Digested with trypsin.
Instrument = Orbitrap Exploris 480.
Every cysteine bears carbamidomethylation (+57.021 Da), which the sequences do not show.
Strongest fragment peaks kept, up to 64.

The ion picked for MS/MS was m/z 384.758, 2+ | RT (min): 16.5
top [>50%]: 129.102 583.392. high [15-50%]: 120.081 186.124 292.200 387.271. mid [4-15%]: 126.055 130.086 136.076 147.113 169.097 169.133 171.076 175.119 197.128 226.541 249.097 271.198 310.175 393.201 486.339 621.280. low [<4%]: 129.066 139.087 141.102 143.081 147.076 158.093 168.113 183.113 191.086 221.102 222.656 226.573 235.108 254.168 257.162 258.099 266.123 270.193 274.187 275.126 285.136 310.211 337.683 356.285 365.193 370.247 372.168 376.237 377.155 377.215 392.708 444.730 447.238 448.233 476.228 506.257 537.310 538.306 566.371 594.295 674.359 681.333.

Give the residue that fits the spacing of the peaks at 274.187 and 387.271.
The interval measures 113.084 and matches leucine or isoleucine (L/I), residue mass 113.084.

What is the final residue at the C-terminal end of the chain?
R = arginine.

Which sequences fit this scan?
GKPVIVR
P(correct): 98%

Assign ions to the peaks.
y5 (583.392); y5^2 (292.200); b2 (186.124); y3 (387.271); y1 (175.119); y4 (486.339); b2-17 (169.097); y5-17 (566.371); PVI internal (310.211); y3-17 (370.247); y1-17 (158.093); y2-17 (257.162); y2 (274.187); b4-17^2 (183.113); b2-18 (168.113)

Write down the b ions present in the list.
b2.

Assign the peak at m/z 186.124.
m/z 186.124 is assigned as b2, that is, the first 2 residues (GK), charge 1+.

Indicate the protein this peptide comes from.
Aspartate/tyrosine/aromatic aminotransferase (Ferpe_1083, H9UCE5), residues 133 to 139.

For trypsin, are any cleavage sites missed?
No site was missed.